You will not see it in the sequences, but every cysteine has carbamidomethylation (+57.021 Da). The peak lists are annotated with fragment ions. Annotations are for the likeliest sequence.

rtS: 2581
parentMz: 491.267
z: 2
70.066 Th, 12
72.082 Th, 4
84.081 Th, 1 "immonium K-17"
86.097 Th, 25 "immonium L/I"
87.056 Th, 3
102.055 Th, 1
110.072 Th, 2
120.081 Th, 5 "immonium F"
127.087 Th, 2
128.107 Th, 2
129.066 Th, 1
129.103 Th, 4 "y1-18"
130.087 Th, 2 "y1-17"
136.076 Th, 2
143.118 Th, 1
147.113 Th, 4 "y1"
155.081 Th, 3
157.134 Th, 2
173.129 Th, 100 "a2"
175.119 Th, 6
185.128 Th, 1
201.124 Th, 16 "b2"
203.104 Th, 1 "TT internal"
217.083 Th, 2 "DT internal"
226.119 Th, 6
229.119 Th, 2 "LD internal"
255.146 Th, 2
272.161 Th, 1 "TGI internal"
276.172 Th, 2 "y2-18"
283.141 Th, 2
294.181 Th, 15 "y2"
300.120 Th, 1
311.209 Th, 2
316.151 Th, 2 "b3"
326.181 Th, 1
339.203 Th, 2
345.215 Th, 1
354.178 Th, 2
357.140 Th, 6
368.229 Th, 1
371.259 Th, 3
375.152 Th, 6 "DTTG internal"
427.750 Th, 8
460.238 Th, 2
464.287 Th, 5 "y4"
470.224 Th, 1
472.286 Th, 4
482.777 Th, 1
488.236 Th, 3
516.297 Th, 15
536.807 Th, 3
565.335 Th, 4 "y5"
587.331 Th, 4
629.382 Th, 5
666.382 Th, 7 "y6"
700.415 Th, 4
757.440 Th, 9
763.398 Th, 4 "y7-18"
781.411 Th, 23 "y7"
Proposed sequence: SLDTTGIFK [near certain]
Modified residues: none; Elemental formula: C44H72N10O15; Explained intensity: 64%; Bond coverage: 6 of 8; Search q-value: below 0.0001; Protein: Branched-chain amino acid ABC transporter, amino acid-binding protein (FRAAL3527, Q0RJZ0); Protein's organism: Frankia alni; Neutral mass: 980.519 Da; Order taken from the database: S1-L2, G6-I7

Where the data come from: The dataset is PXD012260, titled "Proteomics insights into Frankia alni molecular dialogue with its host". Derived from Frankia alni ACN14a. The sample was digested using trypsin. Spectra were acquired on Q Exactive.